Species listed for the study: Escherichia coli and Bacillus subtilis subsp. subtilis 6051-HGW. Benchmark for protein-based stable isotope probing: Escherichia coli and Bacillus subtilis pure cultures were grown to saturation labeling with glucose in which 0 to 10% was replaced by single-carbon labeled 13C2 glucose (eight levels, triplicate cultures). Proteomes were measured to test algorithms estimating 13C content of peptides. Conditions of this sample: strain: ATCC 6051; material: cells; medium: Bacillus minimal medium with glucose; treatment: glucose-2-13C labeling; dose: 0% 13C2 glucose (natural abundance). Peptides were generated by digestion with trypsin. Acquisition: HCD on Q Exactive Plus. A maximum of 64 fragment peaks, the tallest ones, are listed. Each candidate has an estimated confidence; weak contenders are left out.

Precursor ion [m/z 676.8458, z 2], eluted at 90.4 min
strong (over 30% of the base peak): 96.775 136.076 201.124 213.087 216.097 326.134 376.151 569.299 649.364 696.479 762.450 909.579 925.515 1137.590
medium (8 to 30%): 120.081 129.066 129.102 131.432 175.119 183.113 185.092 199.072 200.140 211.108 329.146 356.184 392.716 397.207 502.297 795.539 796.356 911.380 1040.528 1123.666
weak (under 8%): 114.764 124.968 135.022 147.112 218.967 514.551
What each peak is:
mz,ion
175.119,y1
502.297,y4
649.364,y5
762.450,y6
925.515,y7
1137.590,y9
569.299,y9^2
216.097,b2
199.072,b2-NH3
185.092,internal PD-CO
213.087,internal PD
376.151,internal PDY
120.081,imm(F)
136.076,imm(Y)
Assignment: TNPDYLFVIDR (prob. 0.99)
Mods: none; Formula: C62H93N15O19; Theoretical neutral mass: 1351.6772 Da; Precursor mass error: -0.1 ppm; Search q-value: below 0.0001; Species: Bacillus subtilis; Neutral mass: 1351.677 Da; Stretches of unproven order: T1-N2, P3-D4, V8-D10